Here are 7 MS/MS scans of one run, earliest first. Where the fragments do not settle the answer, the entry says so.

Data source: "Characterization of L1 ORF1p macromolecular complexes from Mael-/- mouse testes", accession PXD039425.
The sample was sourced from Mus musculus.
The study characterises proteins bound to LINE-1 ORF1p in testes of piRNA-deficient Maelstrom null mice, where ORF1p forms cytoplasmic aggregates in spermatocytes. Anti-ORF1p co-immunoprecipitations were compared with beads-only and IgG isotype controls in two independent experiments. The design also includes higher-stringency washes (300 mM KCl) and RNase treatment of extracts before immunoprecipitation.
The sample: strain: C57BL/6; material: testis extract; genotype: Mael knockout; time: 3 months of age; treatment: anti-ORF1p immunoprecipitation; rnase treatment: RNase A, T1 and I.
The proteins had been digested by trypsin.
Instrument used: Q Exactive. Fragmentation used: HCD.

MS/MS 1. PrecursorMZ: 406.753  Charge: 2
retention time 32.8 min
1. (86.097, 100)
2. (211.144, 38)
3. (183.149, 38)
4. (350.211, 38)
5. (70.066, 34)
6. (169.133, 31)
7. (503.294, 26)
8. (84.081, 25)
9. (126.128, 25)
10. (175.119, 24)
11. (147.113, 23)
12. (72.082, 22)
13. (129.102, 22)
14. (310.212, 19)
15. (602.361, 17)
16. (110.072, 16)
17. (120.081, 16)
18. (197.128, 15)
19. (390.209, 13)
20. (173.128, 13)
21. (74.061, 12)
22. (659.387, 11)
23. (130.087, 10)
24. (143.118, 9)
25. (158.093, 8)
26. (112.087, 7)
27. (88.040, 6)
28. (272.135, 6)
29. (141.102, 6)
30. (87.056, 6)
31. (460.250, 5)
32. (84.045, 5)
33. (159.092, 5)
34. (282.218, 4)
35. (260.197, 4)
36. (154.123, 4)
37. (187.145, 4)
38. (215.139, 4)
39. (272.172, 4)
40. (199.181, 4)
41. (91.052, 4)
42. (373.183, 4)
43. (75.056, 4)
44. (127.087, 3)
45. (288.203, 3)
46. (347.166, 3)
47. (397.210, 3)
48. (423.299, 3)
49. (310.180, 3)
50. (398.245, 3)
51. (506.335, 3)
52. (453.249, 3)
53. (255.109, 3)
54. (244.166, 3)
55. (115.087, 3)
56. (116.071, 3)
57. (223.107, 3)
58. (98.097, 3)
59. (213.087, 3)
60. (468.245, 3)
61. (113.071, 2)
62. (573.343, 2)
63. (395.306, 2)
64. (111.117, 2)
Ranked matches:
- IPVLSQR, probability 95%
Chemical formula: C36H65N11O10
Calculated mass: 811.4916 Da
Bonds covered: 5 of 6
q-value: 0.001
Marked peaks: imm(L/I) = 86.097 | b2 = 211.144 | a2 = 183.149 | y6^2 = 350.211 | imm(P) = 70.066 | int. PV-CO = 169.133 | y4 = 503.294 | y1 = 175.119 | imm(V) = 72.082 | b3 = 310.212 | y5 = 602.361 | int. PV = 197.128 | y3 = 390.209 | y1-NH3 = 158.093 | imm(R-NH3) = 112.087 | imm(Q-NH3) = 84.045 | a3 = 282.218 | y3-NH3 = 373.183 | b4 = 423.299

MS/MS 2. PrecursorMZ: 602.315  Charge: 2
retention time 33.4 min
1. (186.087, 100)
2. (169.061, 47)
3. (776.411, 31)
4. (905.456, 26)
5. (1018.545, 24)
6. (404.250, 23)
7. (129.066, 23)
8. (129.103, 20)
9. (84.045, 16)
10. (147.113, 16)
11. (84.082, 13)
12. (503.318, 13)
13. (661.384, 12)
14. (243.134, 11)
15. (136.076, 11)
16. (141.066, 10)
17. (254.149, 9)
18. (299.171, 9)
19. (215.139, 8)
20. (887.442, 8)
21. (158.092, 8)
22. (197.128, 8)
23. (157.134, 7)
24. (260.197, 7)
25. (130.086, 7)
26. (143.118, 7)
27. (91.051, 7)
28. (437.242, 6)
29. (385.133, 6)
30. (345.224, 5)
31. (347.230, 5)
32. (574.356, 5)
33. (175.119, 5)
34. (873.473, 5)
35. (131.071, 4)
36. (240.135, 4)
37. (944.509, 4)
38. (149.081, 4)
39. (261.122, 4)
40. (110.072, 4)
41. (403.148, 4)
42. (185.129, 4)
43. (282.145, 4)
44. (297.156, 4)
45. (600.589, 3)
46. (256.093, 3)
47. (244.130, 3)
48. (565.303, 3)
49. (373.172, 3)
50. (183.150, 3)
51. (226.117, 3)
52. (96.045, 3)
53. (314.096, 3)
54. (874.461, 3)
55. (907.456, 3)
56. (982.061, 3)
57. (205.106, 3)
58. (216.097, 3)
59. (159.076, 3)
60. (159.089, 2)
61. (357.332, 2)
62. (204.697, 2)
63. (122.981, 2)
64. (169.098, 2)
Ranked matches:
- GQLEDSAVGSLK, probability 99%
Chemical formula: C50H86N14O20
Calculated mass: 1202.6143 Da
Bonds covered: 10 of 11
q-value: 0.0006
Marked peaks: b2 = 186.087 | b2-NH3 = 169.061 | y8 = 776.411 | y9 = 905.456 | y10 = 1018.545 | y4 = 404.250 | y1-H2O = 129.103 | imm(E-H2O) = 84.045 | y1 = 147.113 | imm(K-NH3) = 84.082 | y5 = 503.318 | y7 = 661.384 | int. LE = 243.134 | int. SA-H2O = 141.066 | b3 = 299.171 | int. LE-CO = 215.139 | y9-H2O = 887.442 | a2 = 158.092 | y2 = 260.197 | y1-NH3 = 130.086 | y3 = 347.230 | y6 = 574.356 | int. EDSA = 403.148 | b3-NH3 = 282.145 | int. VGS = 244.130 | int. DSAV = 373.172 | int. VGS-H2O = 226.117 | int. SA = 159.076

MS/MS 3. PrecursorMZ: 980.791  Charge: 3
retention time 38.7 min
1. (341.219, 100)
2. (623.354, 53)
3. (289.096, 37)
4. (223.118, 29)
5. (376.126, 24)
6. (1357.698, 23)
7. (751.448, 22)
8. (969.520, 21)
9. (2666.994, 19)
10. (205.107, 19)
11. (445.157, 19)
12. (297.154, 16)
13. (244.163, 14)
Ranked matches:
- ASESVDNYDINFMNWFQQKPGQPPK, probability 60%
Marked peaks: y3 = 341.219 | y6 = 623.354 | y7 = 751.448 | y2 = 244.163

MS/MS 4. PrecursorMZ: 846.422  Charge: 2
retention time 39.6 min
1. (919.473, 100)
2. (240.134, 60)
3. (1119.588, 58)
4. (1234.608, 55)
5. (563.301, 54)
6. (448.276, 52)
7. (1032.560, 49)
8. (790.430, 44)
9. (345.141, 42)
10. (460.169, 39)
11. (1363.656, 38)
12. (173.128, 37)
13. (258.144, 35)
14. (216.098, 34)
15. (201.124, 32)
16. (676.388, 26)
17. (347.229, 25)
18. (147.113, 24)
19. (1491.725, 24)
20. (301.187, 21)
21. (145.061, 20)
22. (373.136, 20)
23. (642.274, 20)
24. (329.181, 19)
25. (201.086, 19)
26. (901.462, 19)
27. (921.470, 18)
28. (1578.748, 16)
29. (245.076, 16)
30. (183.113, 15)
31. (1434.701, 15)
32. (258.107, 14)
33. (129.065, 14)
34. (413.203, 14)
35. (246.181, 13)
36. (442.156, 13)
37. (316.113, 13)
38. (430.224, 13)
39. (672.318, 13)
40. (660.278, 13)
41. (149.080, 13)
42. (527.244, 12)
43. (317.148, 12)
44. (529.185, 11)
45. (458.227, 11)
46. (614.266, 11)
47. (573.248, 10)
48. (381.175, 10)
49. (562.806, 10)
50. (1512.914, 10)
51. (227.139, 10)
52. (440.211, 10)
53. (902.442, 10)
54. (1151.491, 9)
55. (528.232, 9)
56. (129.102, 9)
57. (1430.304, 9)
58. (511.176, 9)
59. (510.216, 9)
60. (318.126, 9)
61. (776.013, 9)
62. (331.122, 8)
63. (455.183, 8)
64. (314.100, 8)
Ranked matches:
- ISGAEDSIENIDTTVK, probability 99%
Chemical formula: C70H118N18O30
Calculated mass: 1690.8261 Da
Bonds covered: 15 of 15
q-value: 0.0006
Marked peaks: y8 = 919.473 | b3-H2O = 240.134 | y10 = 1119.588 | y11 = 1234.608 | y5 = 563.301 | y4 = 448.276 | y9 = 1032.560 | y7 = 790.430 | int. SGAE = 345.141 | y12 = 1363.656 | a2 = 173.128 | b3 = 258.144 | int. SGA = 216.098 | b2 = 201.124 | y6 = 676.388 | y3 = 347.229 | y1 = 147.113 | y14 = 1491.725 | a4 = 301.187 | int. SG = 145.061 | int. GAED = 373.136 | b7-H2O = 642.274 | b4 = 329.181 | int. AE = 201.086 | y8-H2O = 901.462 | y15 = 1578.748 | int. ED = 245.076 | b2-H2O = 183.113 | y13 = 1434.701 | int. GAE = 258.107 | int. GA = 129.065 | y2 = 246.181 | int. AED = 316.113 | b7 = 660.278 | b5 = 458.227 | b6 = 573.248 | b5-H2O = 440.211 | y8-NH3 = 902.442 | y1-H2O = 129.102

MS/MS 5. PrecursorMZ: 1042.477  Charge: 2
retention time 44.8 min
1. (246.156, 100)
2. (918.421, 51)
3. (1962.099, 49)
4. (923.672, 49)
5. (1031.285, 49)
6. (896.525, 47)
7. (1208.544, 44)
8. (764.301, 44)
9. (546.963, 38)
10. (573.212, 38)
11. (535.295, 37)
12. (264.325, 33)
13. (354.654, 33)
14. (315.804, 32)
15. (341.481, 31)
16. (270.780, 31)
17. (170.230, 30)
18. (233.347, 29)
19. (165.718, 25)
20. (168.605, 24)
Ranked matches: none found

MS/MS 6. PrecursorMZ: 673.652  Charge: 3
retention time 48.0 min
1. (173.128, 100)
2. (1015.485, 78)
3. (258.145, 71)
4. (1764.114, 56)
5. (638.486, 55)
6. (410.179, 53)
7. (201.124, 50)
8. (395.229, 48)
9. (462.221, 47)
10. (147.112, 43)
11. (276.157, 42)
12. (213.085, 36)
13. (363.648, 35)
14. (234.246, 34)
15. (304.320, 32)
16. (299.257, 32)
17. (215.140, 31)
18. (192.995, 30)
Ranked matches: unassigned

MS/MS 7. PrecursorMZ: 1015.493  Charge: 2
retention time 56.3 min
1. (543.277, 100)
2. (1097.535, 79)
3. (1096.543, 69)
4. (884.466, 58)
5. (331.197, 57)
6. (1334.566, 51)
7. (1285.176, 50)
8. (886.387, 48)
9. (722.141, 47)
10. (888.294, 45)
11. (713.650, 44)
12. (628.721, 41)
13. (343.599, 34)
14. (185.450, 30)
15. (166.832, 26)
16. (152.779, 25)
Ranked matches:
- ANASIC[Carbamidomethyl]FAVPDPLMPDPSK, probability 60%
Marked peaks: y5 = 543.277 | y10 = 1096.543 | y8 = 884.466 | y3 = 331.197